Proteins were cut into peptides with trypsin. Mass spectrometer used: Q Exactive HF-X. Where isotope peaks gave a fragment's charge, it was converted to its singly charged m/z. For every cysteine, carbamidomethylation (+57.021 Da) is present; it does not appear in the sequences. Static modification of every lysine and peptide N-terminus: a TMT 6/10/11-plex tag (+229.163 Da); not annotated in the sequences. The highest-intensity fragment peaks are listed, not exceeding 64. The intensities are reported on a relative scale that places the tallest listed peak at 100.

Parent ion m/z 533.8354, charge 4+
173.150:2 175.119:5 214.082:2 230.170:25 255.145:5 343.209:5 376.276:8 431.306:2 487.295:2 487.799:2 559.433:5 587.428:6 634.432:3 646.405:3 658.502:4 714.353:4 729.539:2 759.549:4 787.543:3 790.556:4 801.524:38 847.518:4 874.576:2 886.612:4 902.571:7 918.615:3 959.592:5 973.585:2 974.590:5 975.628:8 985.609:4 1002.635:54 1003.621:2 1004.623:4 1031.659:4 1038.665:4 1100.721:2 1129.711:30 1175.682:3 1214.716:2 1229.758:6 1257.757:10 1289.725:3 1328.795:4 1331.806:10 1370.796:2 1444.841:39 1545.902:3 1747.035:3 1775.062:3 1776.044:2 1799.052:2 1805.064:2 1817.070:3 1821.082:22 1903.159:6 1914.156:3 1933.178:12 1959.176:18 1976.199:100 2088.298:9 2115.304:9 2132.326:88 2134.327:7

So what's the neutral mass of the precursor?
2131.312 Da, which is the difference m/z − 1.00728 multiplied by 4.

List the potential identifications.
1. KVDTTPNQGKK (prob. 99%)

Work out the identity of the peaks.
230.170: cleaved tag
376.276: y1
559.433: a1
587.428: b1
658.502: a2
790.556: y3
801.524: b3
874.576: a4
902.571: b4
918.615: y4
975.628: a5
985.609: b5-18
1003.621: b5
1129.711: y6
1214.716: b7
1331.806: y8
1545.902: y10
2132.326: parent

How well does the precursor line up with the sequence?
Theory gives m/z 533.8357; the error is then -0.5 ppm.